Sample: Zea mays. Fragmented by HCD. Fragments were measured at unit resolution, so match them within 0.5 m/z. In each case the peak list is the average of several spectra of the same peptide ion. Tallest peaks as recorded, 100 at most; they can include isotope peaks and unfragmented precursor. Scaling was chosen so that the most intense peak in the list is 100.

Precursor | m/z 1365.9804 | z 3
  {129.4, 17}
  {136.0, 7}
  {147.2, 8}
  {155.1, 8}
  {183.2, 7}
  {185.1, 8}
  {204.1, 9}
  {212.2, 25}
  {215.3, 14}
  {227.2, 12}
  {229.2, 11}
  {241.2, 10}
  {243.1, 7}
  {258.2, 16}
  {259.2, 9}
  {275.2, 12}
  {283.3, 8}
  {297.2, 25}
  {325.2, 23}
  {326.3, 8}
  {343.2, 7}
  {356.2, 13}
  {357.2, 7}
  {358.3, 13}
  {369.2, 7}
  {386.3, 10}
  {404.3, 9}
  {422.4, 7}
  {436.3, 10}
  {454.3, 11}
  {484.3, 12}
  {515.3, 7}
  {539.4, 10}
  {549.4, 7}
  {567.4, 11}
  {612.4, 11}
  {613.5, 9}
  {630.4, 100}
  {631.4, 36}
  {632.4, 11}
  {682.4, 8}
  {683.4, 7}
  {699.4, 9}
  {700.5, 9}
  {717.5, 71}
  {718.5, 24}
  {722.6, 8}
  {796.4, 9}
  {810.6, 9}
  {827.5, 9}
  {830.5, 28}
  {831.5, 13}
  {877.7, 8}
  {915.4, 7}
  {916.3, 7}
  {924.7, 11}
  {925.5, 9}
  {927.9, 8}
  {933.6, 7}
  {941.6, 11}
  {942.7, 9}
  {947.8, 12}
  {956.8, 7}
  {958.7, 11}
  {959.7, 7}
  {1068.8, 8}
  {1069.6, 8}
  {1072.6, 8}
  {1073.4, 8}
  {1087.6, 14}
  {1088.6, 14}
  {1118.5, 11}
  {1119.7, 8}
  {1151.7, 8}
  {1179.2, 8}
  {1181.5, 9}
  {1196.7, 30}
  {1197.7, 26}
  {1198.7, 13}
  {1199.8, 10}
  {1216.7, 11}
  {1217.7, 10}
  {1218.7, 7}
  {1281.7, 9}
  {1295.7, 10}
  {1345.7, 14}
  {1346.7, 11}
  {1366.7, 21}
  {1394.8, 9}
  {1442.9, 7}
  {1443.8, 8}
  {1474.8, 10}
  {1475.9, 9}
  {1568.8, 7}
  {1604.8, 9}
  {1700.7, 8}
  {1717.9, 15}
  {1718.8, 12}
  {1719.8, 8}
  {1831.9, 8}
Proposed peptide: ELPGGLPLM[Oxidation]KPEDYQYFGTLLNEEEEEQLSPEEQK
P(correct): 0.99
Could also be: none
Theoretical neutral mass: 4094.9194 Da; Matched intensity: 44%; Backbone bonds with an ion: 15 of 34; Residues whose order the peaks leave open: E1-L2, P3-G5, P7-L21, N22-E23, P31-E32
Fragment ions: 630.4 -> y5 | 717.5 -> y6 | 631.4 -> y5 13C | 830.5 -> y7 | 718.5 -> y6 13C | 258.2 -> y2-NH3 | 1717.9 -> y14 | 1087.6 -> y9 | 1345.7 -> y11 | 831.5 -> y7 13C | 275.2 -> y2 | 1718.8 -> y14 13C | 924.7 -> b9 or b16++ | 567.4 -> b6 | 454.3 -> b5 | 1216.7 -> y10 | 958.7 -> y8 | 612.4 -> y5-H2O | 1346.7 -> y11 13C | 539.4 -> a6 | 386.3 -> y3-H2O | 436.3 -> b5-H2O | 1217.7 -> y10 13C | 1474.8 -> y12 | 699.4 -> y6-H2O | 404.3 -> y3 | 1475.9 -> y12 13C | 147.2 -> y1 | 959.7 -> y8 13C | 243.1 -> b2 | 369.2 -> a4 | 549.4 -> b6-H2O | 515.3 -> y4-H2O